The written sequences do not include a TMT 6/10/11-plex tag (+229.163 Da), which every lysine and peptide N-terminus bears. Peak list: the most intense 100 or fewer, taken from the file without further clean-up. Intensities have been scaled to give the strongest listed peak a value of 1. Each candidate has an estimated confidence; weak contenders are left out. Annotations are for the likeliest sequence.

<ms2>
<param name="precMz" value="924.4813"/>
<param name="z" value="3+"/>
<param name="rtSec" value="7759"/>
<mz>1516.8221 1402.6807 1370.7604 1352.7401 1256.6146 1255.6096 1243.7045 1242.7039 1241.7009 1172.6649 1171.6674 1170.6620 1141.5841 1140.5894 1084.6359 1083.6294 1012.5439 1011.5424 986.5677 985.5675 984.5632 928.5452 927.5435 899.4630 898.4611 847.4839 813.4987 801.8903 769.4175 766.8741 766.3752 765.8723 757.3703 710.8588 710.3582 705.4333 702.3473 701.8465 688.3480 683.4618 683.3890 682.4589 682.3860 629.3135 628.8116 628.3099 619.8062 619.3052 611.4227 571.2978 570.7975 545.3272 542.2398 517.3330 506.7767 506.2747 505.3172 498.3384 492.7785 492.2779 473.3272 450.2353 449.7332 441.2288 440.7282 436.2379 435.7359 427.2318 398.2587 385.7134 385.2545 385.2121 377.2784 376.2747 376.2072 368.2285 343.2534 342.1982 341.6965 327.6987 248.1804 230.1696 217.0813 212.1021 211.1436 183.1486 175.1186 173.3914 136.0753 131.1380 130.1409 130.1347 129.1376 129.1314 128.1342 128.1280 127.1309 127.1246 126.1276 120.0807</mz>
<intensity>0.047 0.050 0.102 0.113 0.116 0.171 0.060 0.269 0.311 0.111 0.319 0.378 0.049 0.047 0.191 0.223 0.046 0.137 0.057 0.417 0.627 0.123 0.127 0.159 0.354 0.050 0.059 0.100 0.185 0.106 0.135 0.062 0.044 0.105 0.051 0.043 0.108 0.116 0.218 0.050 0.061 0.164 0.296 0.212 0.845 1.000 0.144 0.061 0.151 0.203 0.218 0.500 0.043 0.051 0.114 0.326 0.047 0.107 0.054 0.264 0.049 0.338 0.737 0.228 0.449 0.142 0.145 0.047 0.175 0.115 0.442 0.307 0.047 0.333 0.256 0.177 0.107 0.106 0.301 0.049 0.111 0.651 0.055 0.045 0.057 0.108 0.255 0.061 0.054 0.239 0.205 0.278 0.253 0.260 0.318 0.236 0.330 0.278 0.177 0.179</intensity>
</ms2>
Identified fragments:
* 120.0807 = imm(F)
* 126.1276 = reporter
* 127.1246 = reporter
* 127.1309 = reporter
* 128.1280 = reporter
* 128.1342 = reporter
* 129.1314 = reporter
* 129.1376 = reporter
* 130.1347 = reporter
* 130.1409 = reporter
* 131.1380 = reporter
* 175.1186 = y1
* 183.1486 = int(LP-CO)
* 211.1436 = int(LP)
* 217.0813 = int(SE)
* 230.1696 = intact tag
* 341.6965 = b4 2+
* 342.1982 = b4 2+ isotope
* 368.2285 = y3-NH3
* 376.2072 = b5-H2O 2+
* 385.2121 = b5 2+
* 385.2545 = y3
* 385.7134 = b5 2+ isotope
* 398.2587 = b2
* 440.7282 = b6-H2O 2+
* 441.2288 = b6-H2O 2+ isotope
* 449.7332 = b6 2+
* 450.2353 = b6 2+ isotope
* 498.3384 = y4
* 506.2747 = b7 2+
* 506.7767 = b7 2+ isotope
* 517.3330 = a3
* 545.3272 = b3
* 570.7975 = b8 2+
* 571.2978 = b8 2+ isotope
* 611.4227 = y5
* 619.3052 = b9-H2O 2+
* 628.3099 = b9 2+
* 628.8116 = b9 2+ isotope
* 629.3135 = b9 2+ 2nd isotope
* 682.3860 = b4
* 682.4589 = y6
* 683.3890 = b4 isotope
* 683.4618 = y6 isotope
* 701.8465 = b10 2+
* 702.3473 = b10 2+ isotope
* 765.8723 = b11 2+
* 769.4175 = b5
* 813.4987 = y7
* 898.4611 = b6
* 899.4630 = b6 isotope
* 927.5435 = y8
* 928.5452 = y8 isotope
* 984.5632 = y9
* 985.5675 = y9 isotope
* 986.5677 = y9 2nd isotope
* 1011.5424 = b7
* 1012.5439 = b7 isotope
* 1083.6294 = y10
* 1084.6359 = y10 isotope
* 1140.5894 = b8
* 1141.5841 = b8 isotope
* 1170.6620 = y11
* 1171.6674 = y11 isotope
* 1172.6649 = y11 2nd isotope
* 1241.7009 = y12
* 1242.7039 = y12 isotope
* 1243.7045 = y12 2nd isotope
* 1255.6096 = b9
* 1256.6146 = b9 isotope
* 1352.7401 = y13-NH3
* 1402.6807 = b10
* 1516.8221 = y14
Likeliest peptide: PAFHSEIEDFQASVGNMALLPLR (0.99)
Modifications: only the fixed ones; Monoisotopic mass: 2770.4315 Da; Cleavages seen: 20 of 22; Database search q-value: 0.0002; Protein match: Actin-related protein 2/3 complex subunit 3 (Arpc3B, Q9VX82); Position in protein: 2-24; Taxon: Drosophila melanogaster; Order not shown by the fragments: P1-A2, P21-L22

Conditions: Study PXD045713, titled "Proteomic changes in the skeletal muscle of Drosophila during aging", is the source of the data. Sample: Drosophila melanogaster. Recorded for this sample: run type: fraction series; strain: w1118; material: thorax (skeletal muscle), male; mixed conditions: age 1 week and 8 weeks; fraction: 1. The proteins had been digested by trypsin. These are HCD spectra acquired on Orbitrap Fusion.